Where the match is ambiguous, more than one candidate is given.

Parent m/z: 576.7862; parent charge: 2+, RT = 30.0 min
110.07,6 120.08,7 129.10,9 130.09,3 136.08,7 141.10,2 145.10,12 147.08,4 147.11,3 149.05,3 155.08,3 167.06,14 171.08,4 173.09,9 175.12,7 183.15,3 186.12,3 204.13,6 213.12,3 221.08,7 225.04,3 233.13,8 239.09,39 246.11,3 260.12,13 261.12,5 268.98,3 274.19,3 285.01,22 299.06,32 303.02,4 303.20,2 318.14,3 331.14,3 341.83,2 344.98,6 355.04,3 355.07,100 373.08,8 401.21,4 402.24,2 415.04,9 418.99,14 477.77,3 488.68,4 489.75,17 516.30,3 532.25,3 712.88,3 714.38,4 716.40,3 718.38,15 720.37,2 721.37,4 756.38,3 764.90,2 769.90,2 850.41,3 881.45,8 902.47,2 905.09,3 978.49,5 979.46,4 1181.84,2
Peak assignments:
y1 +R: 175.12
y7: 718.38
y8 +Y: 881.45
y9 +P: 978.49
y9++: 489.75
a2: 147.08
immonium Y: 136.08
ID: SSPYGQSIASR
Confidence: 90%
Formula: C48H77N15O18; Monoisotopic mass: 1151.5571 Da; Error: +0.6 ppm; Share of listed intensity explained: 13%; Measured neutral mass: 1151.558 Da; Stretches of unproven order: G5-S10

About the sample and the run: This sample is of Phaffia rhodozyma origin. The sample: strain: CBS 6938; genotype: wild type; material: cells; time: 12 h culture; extract: K-ε-GG ubiquitin remnant peptide enrichment. The enzyme used for digestion was trypsin. The peptide ions were fragmented by HCD; the mass spectrometer was Q Exactive HF-X.